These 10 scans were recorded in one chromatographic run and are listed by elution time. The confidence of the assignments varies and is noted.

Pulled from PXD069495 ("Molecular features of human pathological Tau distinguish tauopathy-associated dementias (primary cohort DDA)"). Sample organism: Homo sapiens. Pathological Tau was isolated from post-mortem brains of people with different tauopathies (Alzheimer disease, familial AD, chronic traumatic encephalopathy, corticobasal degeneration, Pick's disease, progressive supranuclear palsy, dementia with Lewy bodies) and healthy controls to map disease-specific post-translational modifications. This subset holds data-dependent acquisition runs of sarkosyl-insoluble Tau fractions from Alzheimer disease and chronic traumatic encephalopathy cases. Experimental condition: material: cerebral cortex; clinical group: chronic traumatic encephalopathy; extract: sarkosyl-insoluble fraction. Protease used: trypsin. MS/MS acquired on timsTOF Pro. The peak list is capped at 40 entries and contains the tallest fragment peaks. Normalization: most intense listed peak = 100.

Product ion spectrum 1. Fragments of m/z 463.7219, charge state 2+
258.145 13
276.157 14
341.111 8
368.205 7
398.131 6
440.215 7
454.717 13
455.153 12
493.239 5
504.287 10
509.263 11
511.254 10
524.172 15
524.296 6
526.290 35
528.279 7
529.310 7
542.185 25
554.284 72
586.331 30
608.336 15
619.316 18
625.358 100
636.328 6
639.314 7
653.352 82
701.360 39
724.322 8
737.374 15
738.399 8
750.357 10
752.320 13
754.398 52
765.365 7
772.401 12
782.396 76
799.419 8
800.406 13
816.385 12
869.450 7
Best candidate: QD[-18.0106]DGGSPIR
Conf.: low, 60%
Other contenders: other - low, 40%
Annotated peaks:
701.360 → y7
586.331 → y6
542.185 → b6
524.172 → b6-H2O
752.320 → b8
454.717 → precursor-H2O++
455.153 → b5
724.322 → a8
341.111 → b3
529.310 → y5
398.131 → b4

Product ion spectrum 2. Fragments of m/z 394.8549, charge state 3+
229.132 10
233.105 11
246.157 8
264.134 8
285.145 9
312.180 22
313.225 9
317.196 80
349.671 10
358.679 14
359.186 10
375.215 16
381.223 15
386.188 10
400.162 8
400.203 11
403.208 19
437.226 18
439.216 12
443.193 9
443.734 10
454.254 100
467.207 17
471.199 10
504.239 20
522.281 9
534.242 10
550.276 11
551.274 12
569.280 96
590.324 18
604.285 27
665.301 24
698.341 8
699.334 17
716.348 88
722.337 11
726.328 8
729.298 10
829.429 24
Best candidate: [+27.9949]-HMGLFDHAAR
Conf.: high, 90%
Monoisotopic mass: 1181.5400 Da; Explained intensity: 67%; Bond coverage: 7 of 9; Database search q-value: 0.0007
Annotated peaks:
454.254 → y4
569.280 → y5
716.348 → y6
317.196 → y3
829.429 → y7
437.226 → y4-NH3
467.207 → b4
699.334 → y6-NH3
358.679 → y6++
551.274 → y5-H2O
439.216 → a4
471.199 → int. FDHA
229.132 → y2-NH3
349.671 → y6-H2O++
443.734 → y8++
729.298 → b6
285.145 → y5++
698.341 → y6-H2O
400.162 → int. FDH
246.157 → y2

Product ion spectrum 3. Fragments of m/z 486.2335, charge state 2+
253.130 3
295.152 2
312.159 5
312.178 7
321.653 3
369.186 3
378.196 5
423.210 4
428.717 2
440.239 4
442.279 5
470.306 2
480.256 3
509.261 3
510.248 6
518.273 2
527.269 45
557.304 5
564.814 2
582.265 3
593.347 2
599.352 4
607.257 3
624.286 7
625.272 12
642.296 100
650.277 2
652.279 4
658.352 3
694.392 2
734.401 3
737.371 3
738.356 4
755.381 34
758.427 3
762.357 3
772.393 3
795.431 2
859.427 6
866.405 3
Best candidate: DTIDSQHR
Conf.: very high, 99%
Monoisotopic mass: 970.4468 Da; Explained intensity: 78%; Bond coverage: 6 of 7; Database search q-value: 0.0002; Termini: one end was not made by the enzyme
Annotated peaks:
642.296 → y5
527.269 → y4
755.381 → y6
625.272 → y5-NH3
624.286 → y5-H2O
312.178 → y2
510.248 → y4-NH3
312.159 → b3-H2O
378.196 → y6++
423.210 → y3-NH3
440.239 → y3
738.356 → y6-NH3
321.653 → y5++
509.261 → y4-H2O
737.371 → y6-H2O
369.186 → y6-H2O++
295.152 → y2-NH3
428.717 → y7++

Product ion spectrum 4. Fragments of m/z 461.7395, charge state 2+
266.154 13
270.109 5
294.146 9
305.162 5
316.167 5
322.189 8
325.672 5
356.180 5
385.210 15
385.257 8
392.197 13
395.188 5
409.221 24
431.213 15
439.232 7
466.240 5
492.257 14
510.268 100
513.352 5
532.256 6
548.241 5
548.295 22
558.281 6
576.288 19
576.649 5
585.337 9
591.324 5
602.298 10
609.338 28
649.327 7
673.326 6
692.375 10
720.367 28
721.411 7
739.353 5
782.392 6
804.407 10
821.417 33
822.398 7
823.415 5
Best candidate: TET[-18.0106]VTSFR
Conf.: moderate, 70%
Other contenders: TETVT[-18.0106]SFR - very low, 5%; TE[-18.0106]TVTSFR - very low, 5%; T[-18.0106]ETVTSFR - very low, 5%
Positional isomers that this scan does not fully resolve.
Annotated peaks, assuming the first:
510.268 → y4
821.417 → y7
609.338 → y5
409.221 → y3
492.257 → y4-H2O
392.197 → y3-NH3
692.375 → y6
322.189 → y2
305.162 → y2-NH3
591.324 → y5-H2O

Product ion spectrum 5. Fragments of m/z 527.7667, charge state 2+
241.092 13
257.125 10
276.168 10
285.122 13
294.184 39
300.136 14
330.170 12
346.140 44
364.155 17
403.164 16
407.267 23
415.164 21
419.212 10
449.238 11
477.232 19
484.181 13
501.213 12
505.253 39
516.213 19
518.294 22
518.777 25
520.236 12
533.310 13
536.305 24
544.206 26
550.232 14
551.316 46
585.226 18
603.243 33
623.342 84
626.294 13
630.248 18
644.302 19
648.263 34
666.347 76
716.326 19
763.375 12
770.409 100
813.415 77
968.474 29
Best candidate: NST[-18.0106]FSEIFK
Conf.: low, 50%
Other contenders: NS[-18.0106]TFSEIFK - very low, 35%
Positional isomers that this scan does not fully resolve.
Annotated peaks, assuming the first:
770.409 → y6
623.342 → y5
346.140 → int. FSE-H2O
294.184 → y2
648.263 → b6
536.305 → y4
407.267 → y3
518.294 → y4-H2O
415.164 → b4-NH3
477.232 → int. FSEI
630.248 → b6-H2O
364.155 → int. FSE
285.122 → b3
330.170 → int. SEI
501.213 → b5-H2O
257.125 → a3

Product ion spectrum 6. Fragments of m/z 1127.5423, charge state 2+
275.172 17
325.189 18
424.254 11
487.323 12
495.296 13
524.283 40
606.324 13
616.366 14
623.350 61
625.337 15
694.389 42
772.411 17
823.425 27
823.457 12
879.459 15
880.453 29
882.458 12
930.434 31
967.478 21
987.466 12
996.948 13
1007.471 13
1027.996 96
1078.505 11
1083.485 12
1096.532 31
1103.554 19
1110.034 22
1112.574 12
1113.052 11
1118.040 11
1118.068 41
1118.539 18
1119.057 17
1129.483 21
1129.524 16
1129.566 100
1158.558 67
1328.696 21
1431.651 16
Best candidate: not identified

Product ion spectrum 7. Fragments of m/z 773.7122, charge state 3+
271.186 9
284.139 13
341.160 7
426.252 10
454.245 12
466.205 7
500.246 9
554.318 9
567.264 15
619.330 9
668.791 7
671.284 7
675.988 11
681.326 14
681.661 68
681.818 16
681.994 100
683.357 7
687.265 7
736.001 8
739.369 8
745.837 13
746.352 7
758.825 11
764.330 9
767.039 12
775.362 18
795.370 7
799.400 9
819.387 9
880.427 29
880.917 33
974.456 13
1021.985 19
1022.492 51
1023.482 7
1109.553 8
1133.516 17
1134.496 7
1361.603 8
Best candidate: LYPWGIVEVEN[+0.9840]QAHC[+71.0371]DFVK
Conf.: moderate, 65%
Other contenders: LYPWGIVEVENQ[+0.9840]AHC[+71.0371]DFVK - very low, 20%; other - very low, 15%
Positional isomers that this scan does not fully resolve.
Annotated peaks, assuming the first:
681.994 → y17+++ 13C
681.661 → y17+++
880.427 → y15++
1021.985 → y17++
1133.516 → y9
567.264 → y9++
681.326 → y11++
745.837 → y12++
819.387 → y6
1361.603 → y11
795.370 → y13++

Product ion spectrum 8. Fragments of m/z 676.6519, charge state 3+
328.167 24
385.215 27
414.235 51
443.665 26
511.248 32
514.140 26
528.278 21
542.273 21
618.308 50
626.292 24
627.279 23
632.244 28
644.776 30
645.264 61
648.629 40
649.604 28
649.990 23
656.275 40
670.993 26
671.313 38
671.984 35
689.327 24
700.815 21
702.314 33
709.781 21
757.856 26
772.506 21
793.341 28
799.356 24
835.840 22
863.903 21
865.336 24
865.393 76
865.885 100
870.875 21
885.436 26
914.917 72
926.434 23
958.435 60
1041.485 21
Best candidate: not identified

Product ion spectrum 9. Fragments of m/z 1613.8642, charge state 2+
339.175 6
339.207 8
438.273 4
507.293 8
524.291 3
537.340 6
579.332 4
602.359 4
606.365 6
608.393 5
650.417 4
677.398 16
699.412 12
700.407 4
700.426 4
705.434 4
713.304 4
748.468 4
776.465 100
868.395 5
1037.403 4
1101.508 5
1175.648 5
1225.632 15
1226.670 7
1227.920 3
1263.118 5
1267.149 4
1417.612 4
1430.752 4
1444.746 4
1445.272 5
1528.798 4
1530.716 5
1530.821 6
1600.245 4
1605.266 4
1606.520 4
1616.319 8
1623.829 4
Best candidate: no confident match

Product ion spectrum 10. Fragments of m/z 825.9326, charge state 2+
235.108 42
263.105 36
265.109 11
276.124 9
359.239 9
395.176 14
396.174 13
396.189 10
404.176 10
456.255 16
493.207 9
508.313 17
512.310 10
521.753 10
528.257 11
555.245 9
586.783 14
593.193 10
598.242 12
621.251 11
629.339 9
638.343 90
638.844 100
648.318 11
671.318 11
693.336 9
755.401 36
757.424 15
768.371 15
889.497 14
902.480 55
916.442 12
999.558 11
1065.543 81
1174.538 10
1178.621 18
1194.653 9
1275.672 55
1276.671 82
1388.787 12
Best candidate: DFLPLYFGW[+3.9949]FLTK
Conf.: high, 85%
Other contenders: other - very low, 15%
Monoisotopic mass: 1649.8494 Da; Explained intensity: 69%; Bond coverage: 7 of 12; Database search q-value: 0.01
Annotated peaks:
638.844 → y10++ 13C
638.343 → y10++
1276.671 → y10 13C
1065.543 → y8
902.480 → y7
1275.672 → y10
235.108 → a2
755.401 → y6
263.105 → b2
1178.621 → y9
508.313 → y4
768.371 → int. PLYFGW[+3.9949]
1388.787 → y11
629.339 → y10-H2O++